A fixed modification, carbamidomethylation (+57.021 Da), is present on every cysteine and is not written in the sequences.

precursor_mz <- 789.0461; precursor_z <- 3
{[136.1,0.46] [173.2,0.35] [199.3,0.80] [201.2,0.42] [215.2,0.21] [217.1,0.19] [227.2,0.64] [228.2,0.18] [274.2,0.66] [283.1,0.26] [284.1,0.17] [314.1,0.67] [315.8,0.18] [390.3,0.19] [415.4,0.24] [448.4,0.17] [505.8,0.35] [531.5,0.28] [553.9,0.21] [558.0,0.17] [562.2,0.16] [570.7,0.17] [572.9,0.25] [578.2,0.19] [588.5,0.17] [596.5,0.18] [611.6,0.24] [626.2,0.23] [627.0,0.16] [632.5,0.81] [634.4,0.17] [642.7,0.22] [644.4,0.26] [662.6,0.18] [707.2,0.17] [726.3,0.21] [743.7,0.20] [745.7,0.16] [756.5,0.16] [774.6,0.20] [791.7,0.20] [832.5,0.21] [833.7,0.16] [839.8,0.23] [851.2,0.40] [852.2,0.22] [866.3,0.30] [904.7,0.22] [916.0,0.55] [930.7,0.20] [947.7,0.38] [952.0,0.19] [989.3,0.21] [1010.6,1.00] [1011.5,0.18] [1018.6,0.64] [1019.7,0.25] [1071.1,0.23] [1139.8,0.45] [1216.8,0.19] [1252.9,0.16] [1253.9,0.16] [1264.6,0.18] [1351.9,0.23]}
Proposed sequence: TVLMPDMAAGCSLADSITAADVR [high]
Formula: C97H165N27O35S3 | Theoretical neutral mass: 2364.1124 Da | Bond coverage: 9 of 22 | Protein match: Quinolinate synthase (nadA, A0A2N9AQX7) | Location: 111-133 | Measured neutral mass: 2364.116 Da
Ion assignments:
{[136.1,0.46] [?] [173.2,0.35] [a2] [199.3,0.80] [?] [201.2,0.42] [b2] [215.2,0.21] [?] [217.1,0.19] [?] [227.2,0.64] [?] [228.2,0.18] [?] [274.2,0.66] [y2] [283.1,0.26] [?] [284.1,0.17] [?] [314.1,0.67] [b3] [315.8,0.18] [?] [390.3,0.19] [?] [415.4,0.24] [?] [448.4,0.17] [?] [505.8,0.35] [?] [531.5,0.28] [y5] [553.9,0.21] [?] [558.0,0.17] [?] [562.2,0.16] [?] [570.7,0.17] [?] [572.9,0.25] [?] [578.2,0.19] [?] [588.5,0.17] [?] [596.5,0.18] [?] [611.6,0.24] [?] [626.2,0.23] [?] [627.0,0.16] [?] [632.5,0.81] [y6] [634.4,0.17] [?] [642.7,0.22] [?] [644.4,0.26] [?] [662.6,0.18] [?] [707.2,0.17] [?] [726.3,0.21] [?] [743.7,0.20] [?] [745.7,0.16] [?] [756.5,0.16] [?] [774.6,0.20] [?] [791.7,0.20] [?] [832.5,0.21] [y8] [833.7,0.16] [?] [839.8,0.23] [?] [851.2,0.40] [?] [852.2,0.22] [?] [866.3,0.30] [?] [904.7,0.22] [?] [916.0,0.55] [?] [930.7,0.20] [?] [947.7,0.38] [y9] [952.0,0.19] [?] [989.3,0.21] [b20²⁺] [1010.6,1.00] [?] [1011.5,0.18] [?] [1018.6,0.64] [y10] [1019.7,0.25] [y10 isotope] [1071.1,0.23] [?] [1139.8,0.45] [?] [1216.8,0.19] [?] [1252.9,0.16] [?] [1253.9,0.16] [?] [1264.6,0.18] [?] [1351.9,0.23] [?]}

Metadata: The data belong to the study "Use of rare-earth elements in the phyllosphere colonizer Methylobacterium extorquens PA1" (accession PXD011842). The biological material was derived from Methylorubrum extorquens PA1. Sample details: strain: PA1; material: bacterial cells. Protease used: trypsin. Peptides were fragmented with HCD and the spectra were recorded on Orbitrap Fusion. Expect fragment mass errors of up to 0.5 m/z.